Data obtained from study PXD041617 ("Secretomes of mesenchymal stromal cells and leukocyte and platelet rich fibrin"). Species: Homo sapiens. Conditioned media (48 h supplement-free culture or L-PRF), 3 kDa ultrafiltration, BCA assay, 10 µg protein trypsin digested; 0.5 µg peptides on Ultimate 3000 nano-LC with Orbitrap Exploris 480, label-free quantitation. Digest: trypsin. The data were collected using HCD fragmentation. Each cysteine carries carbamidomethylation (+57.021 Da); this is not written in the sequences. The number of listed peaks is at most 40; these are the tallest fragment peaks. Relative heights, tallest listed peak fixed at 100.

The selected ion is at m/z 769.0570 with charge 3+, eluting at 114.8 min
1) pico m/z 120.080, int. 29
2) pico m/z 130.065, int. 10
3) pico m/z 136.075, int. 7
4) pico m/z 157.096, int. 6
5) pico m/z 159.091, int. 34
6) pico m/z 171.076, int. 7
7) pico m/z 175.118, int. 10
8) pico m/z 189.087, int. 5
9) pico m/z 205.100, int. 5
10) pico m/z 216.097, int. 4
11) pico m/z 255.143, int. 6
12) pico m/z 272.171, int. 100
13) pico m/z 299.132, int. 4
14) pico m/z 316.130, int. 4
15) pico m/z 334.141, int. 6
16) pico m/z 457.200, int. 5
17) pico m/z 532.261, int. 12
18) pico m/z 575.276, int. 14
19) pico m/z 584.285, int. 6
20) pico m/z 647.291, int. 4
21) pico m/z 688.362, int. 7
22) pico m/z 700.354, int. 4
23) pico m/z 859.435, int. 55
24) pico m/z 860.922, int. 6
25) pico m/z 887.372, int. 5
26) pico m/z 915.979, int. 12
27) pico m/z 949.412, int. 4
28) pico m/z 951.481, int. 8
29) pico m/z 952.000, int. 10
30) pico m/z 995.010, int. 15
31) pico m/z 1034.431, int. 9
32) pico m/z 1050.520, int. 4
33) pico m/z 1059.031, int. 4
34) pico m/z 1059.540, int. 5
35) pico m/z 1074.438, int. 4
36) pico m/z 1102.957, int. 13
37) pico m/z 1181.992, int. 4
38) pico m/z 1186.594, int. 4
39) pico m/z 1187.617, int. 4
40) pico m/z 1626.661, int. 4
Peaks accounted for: 136.075 is immonium Y, 159.091 is immonium W, 171.076 is b2-H2O, 175.118 is y1, 189.087 is b2, 216.097 is int(QS), 299.132 is b3-H2O, 457.200 is b5-H2O, 532.261 is y4, 647.291 is y5, 859.435 is y14++, 915.979 is y15++, 995.010 is y17++, 1050.520 is y18-NH3++, 1059.031 is y18++, 1059.540 is y18++ isotope
Best match: STQSAIPYALRVELEDWNGR - fairly confident, 90%
Precursor error: -0.3 ppm; Intensity explained: 41%; From protein: Fibrinogen gamma chain (FGG, P02679); Organism: Homo sapiens; Neutral mass: 2304.149 Da